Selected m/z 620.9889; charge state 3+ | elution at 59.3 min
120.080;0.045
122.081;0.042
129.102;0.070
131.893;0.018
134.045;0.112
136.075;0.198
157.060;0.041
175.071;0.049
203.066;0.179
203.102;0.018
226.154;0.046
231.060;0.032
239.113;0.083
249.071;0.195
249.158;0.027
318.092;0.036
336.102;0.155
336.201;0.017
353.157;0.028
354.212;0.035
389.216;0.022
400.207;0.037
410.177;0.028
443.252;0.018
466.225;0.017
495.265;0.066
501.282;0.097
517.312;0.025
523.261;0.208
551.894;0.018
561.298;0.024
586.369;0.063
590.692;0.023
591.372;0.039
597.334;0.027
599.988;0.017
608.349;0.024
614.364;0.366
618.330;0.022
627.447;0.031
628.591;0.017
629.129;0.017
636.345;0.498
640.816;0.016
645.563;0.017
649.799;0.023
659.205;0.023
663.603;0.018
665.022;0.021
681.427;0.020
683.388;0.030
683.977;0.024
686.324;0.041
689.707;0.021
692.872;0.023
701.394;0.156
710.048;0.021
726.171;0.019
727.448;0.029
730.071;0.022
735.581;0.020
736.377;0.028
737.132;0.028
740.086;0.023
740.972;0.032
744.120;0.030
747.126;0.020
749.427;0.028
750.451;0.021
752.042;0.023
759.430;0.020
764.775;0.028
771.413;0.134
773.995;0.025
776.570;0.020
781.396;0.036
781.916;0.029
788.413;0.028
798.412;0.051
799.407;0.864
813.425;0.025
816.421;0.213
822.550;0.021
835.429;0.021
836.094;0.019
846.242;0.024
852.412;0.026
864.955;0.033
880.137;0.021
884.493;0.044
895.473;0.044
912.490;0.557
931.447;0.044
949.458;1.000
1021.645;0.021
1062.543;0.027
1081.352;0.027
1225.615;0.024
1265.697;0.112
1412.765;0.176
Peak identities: F immonium 120.08; y1 134.05; Y immonium 136.08; internal SD-CO 175.07; internal SD 203.07; internal PK 226.15; y2-H2O 231.06; b2 239.11; y2 249.07; y3-H2O 318.09; y3 336.10; b3 353.16; internal PKQ 354.21; internal QFI 389.22; b7++ 400.21; b4 410.18; y8-H2O++ 466.23; a5 495.27; internal PKQF 501.28; internal KQFI 517.31; b5 523.26; a6 608.35; internal PKQFI 614.36; b6-H2O 618.33; b6 636.35; internal PKQFIS 701.39; a7 771.41; b7-H2O 781.40; b7 799.41; y7 852.41; a8 884.49; b8-NH3 895.47; b8 912.49; y8-H2O 931.45; y8 949.46; y9 1062.54; y10 1225.62; b11 1265.70; b12 1412.77
Call: THNGIIYIPKQFISDD
Confidence: 0.99
Modified residues: none
Molecular formula: C85H129N21O26
Theoretical neutral mass: 1859.9418 Da
Precursor error: +1.7 ppm
Share of listed intensity explained: 77%
Bonds covered: 13 of 15
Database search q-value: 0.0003
From protein: Pregnancy zone protein (LOC506828, F1MJK3)
Measured neutral mass: 1859.945 Da
Order not shown by the fragments: T1-H2, K10-Q11

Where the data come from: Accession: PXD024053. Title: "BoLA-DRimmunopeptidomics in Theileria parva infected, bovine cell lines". The sample under study is from Bos taurus. Immunopeptidomics of Theileria parva-infected bovine lymphocyte cell lines with defined BoLA genotypes, to identify parasite peptides presented by BoLA-I and BoLA-DR as candidate T-cell antigens. These runs hold BoLA-DR (ILA-21) eluted peptides from individual cell lines, split into pooled odd and even HPLC fractions. A protease was not used on the sample before the peptides were measured.